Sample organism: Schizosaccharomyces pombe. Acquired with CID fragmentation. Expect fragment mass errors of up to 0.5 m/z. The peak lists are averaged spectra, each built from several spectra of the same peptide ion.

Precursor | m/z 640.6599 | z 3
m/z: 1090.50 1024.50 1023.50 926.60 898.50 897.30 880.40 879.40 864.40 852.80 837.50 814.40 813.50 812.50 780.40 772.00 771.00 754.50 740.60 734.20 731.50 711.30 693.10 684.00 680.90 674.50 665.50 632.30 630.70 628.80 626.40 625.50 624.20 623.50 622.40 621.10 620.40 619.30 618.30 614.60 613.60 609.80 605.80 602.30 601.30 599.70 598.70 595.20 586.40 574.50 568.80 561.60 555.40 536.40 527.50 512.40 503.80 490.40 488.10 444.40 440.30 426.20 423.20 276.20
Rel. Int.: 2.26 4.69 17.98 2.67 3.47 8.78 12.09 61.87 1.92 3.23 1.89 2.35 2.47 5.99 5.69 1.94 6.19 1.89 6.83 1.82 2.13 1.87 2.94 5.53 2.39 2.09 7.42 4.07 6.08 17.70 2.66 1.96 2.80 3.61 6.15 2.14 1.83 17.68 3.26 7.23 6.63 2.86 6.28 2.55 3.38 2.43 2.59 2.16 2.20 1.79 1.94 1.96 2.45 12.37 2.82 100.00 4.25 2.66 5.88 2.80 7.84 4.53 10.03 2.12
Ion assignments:
- y2 +TR, 276.20
- y3 +F, 423.20
- y4 +L, 536.40
- y5 +E, 665.50
- y6 +F, 812.50
- y7 +N, 926.60
- y8 +P, 1023.50
- y8^2, 512.40
- y13^2, 771.00
- b8, 897.30
- b11^2 +PNF, 628.80
- b7-18, 780.40
- b8-18, 879.40
- b11-18^2, 619.30
- y6 isotope, 813.50
- b8-18 isotope, 880.40
- y8 isotope, 1024.50
ID: ESYPAHLVPNFELFTR
P(correct): 99%
Molecular formula: C90H130N22O25 | Theoretical neutral mass: 1918.9577 Da | Backbone bonds with an ion: 8 of 15 | Protein's organism: Schizosaccharomyces pombe | Stretches of unproven order: E1-Y3, P4-V8, T15-R16